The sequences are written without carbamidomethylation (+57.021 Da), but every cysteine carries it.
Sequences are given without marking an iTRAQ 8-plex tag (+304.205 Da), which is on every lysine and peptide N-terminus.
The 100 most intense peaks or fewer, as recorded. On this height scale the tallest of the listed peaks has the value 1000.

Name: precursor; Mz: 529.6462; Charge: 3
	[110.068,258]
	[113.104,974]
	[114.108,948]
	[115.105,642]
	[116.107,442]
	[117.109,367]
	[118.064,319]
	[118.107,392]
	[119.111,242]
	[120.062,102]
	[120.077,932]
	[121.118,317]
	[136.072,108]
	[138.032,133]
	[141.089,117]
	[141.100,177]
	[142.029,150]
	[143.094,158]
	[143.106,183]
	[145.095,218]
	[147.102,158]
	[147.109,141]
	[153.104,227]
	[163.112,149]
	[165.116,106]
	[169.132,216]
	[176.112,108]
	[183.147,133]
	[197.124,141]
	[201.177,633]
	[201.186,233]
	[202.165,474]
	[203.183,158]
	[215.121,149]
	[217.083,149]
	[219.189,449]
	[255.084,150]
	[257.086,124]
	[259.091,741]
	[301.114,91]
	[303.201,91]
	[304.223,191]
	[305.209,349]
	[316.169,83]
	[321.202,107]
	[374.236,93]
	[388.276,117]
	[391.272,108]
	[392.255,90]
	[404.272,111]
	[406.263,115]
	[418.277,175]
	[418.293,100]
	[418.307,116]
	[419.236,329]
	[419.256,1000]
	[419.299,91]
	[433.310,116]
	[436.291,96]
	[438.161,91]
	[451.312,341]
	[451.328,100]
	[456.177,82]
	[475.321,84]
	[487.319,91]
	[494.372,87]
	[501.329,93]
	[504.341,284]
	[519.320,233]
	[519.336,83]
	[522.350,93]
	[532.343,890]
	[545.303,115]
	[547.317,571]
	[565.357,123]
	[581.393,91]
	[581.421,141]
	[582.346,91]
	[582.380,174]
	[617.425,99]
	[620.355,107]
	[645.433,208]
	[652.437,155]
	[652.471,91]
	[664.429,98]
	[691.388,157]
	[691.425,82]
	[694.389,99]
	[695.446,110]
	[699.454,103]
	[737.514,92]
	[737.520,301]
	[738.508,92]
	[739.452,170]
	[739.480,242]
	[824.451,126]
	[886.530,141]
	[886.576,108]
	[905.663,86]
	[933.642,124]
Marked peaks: 451.312 y1, 695.446 y3, 419.256 b1, 547.317 b2, 694.389 b3, 433.310 y1-H2O, 519.320 a2, 113.104 tag reporter, 114.108 tag reporter, 115.105 tag reporter, 116.107 tag reporter, 117.109 tag reporter, 118.107 tag reporter, 119.111 tag reporter, 121.118 tag reporter
Possible peptides:
* NQFPTLMK (90%)
PTMs: only the fixed ones
Formula: C58[13C]14H119N17[15N]2O18S
Calculated mass: 1585.9112 Da
Error: +3.5 ppm
Observed mass: 1585.917 Da
Order taken from the database: P4-T5, L6-M7

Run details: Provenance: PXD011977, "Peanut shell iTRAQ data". Organism of origin: Arachis hypogaea. The sample: run type: fraction series; material: shell; extract: high-pH reversed-phase peptide fraction; itraq channels: mixed treatment conditions. Proteins were proteolysed with trypsin. Acquisition instrument: TripleTOF 5600.